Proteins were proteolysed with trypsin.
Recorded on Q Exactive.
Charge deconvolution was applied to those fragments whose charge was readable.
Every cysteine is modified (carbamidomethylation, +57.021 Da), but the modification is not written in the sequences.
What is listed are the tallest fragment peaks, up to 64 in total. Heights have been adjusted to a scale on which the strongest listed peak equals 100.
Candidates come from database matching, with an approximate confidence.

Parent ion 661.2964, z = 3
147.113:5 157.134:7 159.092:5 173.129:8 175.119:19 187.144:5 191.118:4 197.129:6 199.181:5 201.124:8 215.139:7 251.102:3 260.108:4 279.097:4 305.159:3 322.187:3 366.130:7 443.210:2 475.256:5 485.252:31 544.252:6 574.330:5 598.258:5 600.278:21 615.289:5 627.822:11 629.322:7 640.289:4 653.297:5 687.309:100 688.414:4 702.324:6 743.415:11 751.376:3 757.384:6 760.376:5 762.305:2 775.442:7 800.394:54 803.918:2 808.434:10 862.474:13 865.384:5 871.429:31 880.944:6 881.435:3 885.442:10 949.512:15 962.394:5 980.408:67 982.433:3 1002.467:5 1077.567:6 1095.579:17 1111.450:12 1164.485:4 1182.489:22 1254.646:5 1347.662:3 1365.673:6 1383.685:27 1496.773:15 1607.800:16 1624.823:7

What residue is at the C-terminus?
The residue is arginine (R).

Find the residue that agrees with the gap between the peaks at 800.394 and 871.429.
That is a gap of 71.035, so it matches alanine (A) (residue mass 71.037).

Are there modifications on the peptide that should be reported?
Nope.

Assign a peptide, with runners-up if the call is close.
* AFSHTASYDMAISDYFR, probability 0.99

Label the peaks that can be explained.
173.129 internal IS-CO; 175.119 y_1; 191.118 a_2; 201.124 internal IS; 251.102 internal SY; 279.097 internal YD; 305.159 y_2-NH3; 322.187 y_2; 366.130 internal SYD; 485.252 y_3; 544.252 b_5; 600.278 y_4; 615.289 b_6; 687.309 y_5; 702.324 b_7; 800.394 y_6; 865.384 b_8; 871.429 y_7; 962.394 b_9-H2O; 980.408 b_9; 1002.467 y_8; 1111.450 b_10; 1164.485 b_11-H2O; 1182.489 b_11

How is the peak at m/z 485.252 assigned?
The peak at m/z 485.252 comes from y_3, that is, the last 3 residues (YFR), charge 1+.

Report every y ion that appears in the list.
y1, y2, y3, y4, y5, y6, y7 and y8.